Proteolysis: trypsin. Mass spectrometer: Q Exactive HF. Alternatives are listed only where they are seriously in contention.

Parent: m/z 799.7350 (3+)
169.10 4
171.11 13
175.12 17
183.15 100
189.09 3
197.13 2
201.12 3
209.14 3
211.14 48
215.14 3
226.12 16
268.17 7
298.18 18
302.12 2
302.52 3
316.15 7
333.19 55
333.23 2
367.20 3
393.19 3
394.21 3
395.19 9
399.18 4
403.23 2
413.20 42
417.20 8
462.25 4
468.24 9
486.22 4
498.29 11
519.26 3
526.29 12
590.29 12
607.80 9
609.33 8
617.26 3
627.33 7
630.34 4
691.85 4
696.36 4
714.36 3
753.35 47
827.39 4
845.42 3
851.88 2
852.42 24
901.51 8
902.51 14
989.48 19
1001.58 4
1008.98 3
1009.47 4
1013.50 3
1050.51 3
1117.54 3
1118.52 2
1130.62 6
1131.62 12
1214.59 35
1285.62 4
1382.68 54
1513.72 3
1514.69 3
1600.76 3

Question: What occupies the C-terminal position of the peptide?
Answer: R, that is, arginine.

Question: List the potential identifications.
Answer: AVPLSDLTSMPAPQHVYAADGTR, probability 99%

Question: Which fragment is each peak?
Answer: y1 = 175.12, y3 = 333.19, y5 = 519.26, y6 = 590.29, y7 = 753.35, y8 = 852.42, y9 = 989.48, y10 = 1117.54, y11 = 1214.59, y11²⁺ = 607.80, y12 = 1285.62, y13 = 1382.68, y13²⁺ = 691.85, y14 = 1513.72, y15 = 1600.76, y19²⁺ = 1008.98, b2 = 171.11, b3 = 268.17, int(PA) = 169.10, int(PL-CO) = 183.15, int(TS) = 189.09, int(VP) = 197.13, int(LS) = 201.12, int(PL) = 211.14, int(LT) = 215.14, int(PQ) = 226.12, int(PLS) = 298.18, int(LSD) = 316.15, int(PAPQ) = 394.21, int(PLSD) = 413.20, int(SDLT) = 417.20, int(PQHV) = 462.25, int(PLSDL) = 526.29, int(PLSDLT) = 627.33, y19²⁺ isotope = 1009.47

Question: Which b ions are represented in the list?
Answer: b2 and b3.